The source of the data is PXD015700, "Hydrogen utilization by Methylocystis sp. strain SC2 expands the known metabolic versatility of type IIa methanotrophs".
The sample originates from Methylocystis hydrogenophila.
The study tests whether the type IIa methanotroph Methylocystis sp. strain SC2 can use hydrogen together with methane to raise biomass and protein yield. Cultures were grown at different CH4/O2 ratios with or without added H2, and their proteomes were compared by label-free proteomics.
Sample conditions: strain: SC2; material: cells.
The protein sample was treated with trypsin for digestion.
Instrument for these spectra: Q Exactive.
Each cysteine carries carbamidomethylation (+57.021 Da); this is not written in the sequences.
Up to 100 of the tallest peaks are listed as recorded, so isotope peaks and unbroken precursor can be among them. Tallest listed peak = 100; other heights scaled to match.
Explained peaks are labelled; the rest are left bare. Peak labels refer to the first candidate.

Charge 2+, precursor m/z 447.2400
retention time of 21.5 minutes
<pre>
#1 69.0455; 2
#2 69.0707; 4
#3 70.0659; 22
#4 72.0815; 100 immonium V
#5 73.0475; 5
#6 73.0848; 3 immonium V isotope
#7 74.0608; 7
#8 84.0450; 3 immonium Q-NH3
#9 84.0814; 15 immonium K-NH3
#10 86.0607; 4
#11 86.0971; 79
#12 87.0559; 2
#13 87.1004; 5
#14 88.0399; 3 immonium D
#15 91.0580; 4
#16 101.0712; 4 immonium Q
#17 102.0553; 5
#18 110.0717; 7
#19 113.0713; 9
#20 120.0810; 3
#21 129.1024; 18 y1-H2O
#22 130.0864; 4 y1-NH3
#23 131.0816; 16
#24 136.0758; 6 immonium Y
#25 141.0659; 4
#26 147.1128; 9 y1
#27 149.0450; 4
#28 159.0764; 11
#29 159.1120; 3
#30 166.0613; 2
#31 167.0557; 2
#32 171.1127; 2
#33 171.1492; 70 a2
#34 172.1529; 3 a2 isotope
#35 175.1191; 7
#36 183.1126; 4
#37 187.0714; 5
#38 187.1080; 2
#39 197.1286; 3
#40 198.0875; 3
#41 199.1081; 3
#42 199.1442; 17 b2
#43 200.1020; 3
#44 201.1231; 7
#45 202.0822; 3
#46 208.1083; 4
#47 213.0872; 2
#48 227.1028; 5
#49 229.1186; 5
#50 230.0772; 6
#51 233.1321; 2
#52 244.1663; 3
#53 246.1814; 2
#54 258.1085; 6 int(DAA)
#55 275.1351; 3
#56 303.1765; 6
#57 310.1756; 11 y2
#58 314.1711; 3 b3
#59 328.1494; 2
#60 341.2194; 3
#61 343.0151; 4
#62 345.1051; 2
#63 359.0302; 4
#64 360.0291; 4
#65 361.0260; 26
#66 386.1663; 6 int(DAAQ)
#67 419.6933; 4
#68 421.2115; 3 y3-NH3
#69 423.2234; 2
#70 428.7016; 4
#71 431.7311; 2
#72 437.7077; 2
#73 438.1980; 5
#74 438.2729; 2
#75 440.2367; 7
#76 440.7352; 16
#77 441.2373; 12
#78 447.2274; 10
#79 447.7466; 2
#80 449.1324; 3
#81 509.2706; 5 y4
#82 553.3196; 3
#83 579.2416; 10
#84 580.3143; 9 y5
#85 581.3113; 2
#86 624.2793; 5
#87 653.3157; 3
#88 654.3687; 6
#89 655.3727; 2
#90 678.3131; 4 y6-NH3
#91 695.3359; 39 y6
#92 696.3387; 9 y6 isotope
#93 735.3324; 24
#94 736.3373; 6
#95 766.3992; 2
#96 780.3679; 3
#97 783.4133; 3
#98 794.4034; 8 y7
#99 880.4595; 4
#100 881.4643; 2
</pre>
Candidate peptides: {"VVDAAQYK": 0.99}
Chemical formula: C40H64N10O13 | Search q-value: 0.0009 | Neutral mass: 892.465 Da | Residues the ladder does not order: A5-Q6